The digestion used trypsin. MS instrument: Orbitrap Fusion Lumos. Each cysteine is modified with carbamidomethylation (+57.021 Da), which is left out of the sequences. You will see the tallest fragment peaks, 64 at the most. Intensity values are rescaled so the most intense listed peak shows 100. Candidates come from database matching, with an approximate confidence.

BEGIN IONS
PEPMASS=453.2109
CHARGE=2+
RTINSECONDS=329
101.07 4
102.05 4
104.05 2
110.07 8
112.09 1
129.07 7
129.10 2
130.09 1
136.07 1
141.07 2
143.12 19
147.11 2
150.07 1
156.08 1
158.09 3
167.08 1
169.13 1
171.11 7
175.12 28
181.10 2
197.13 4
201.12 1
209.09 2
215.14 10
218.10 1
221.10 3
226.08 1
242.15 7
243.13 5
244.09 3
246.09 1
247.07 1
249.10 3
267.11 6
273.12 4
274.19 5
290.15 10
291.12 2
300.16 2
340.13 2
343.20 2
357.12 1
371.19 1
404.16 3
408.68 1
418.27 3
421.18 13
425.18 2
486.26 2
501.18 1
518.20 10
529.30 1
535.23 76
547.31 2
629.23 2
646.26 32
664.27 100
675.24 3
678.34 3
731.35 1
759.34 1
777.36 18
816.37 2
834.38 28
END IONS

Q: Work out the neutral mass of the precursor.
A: 904.407 Da, found by subtracting 1.00728 from the m/z and multiplying the difference by 2.

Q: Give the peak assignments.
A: y5 (664.27) | y4 (535.23) | y5-18 (646.26) | y7 (834.38) | y1 (175.12) | int. GL-28 (143.12) | y6 (777.36) | y3 (421.18) | y2 (290.15) | int. LE-28 (215.14) | y4-17 (518.20) | b2 (129.07) | int. GL (171.11) | b3 (242.15) | int. LE (243.13) | y2-17 (273.12) | imm(E) (102.05) | a2 (101.07) | int. EN (244.09) | y3-17 (404.16) | y1-17 (158.09) | imm(M) (104.05) | a4 (343.20) | int. GLE (300.16) | y7-18 (816.37) | int. EN-18 (226.08) | int. MD (247.07) | y7-18^2 (408.68) | int. NM (246.09) | int. NM-28 (218.10) | imm(R-17) (112.09) | b4 (371.19) | y6-18 (759.34)

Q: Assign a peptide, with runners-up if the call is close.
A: AGLENMDR - secure, 99%

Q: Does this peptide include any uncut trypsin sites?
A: None.

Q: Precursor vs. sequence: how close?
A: Computed m/z 453.2109, giving 0.0 ppm error.

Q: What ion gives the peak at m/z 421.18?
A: m/z 421.18 is assigned as y3, that is, the last 3 residues (MDR), charge 1+.